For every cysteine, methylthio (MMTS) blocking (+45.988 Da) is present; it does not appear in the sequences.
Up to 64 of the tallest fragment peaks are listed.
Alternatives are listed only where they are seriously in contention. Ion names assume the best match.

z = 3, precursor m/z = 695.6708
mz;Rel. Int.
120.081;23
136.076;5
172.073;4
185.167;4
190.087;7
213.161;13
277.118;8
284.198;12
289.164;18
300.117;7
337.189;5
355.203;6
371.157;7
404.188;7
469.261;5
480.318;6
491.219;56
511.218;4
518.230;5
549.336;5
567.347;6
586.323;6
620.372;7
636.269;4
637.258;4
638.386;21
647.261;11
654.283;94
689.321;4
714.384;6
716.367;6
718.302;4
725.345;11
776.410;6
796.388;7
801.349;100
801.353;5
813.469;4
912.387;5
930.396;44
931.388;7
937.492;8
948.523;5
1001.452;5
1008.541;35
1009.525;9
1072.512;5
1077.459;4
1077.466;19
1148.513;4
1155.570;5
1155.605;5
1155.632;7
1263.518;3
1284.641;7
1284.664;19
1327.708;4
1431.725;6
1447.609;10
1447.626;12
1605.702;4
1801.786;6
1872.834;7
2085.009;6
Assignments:
289.164 → y2 +NR
404.188 → y3 +D
491.219 → y4 +S
654.283 → y5 +Y
801.353 → y6 +F
930.396 → y7 +E
1077.466 → y8 +F
1148.513 → y9 +A
1263.518 → y10 +D
1447.609 → y12 +PS
1605.702 → y14 +SA
1801.786 → y16 +PV
1872.834 → y17 +A
213.161 → b2 +IV
284.198 → b3 +A
480.318 → b5 +PV
567.347 → b6 +S
638.386 → b7 +A
937.492 → b10 +PSD
1008.541 → b11 +A
1155.605 → b12 +F
1284.641 → b13 +E
1431.725 → b14 +F
636.269 → y5-H2O
637.258 → y5-NH3
912.387 → y7-H2O
549.336 → b6-H2O
620.372 → b7-H2O
185.167 → a2
2085.009 → prec
277.118 → int. FE
300.117 → int. PSD
355.203 → int. APVS
371.157 → int. APSD
518.230 → int. PSDAF
647.261 → int. PSDAFE
120.081 → imm(F)
136.076 → imm(Y)
931.388 → y7 iso1
Proposed peptide: IVAPVSAPSDAFEFYSDNR (firm, 99%)
Modified residues: none
Chemical formula: C94H137N23O31
Calculated mass: 2083.9851 Da
Matched intensity: 67%
Bond coverage: 14 of 18
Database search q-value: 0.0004
From protein: C2 domain-containing protein (Tb11.02.1630, Q386A0)
Precursor neutral mass: 2083.991 Da

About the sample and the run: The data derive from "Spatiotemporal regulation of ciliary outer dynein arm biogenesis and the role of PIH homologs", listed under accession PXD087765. The sample originates from Trypanosoma brucei. Sample conditions: genotype: PIH1D1 RNAi knockdown. Proteins were digested with trypsin. The mass spectrometer used for acquisition was TripleTOF 5600.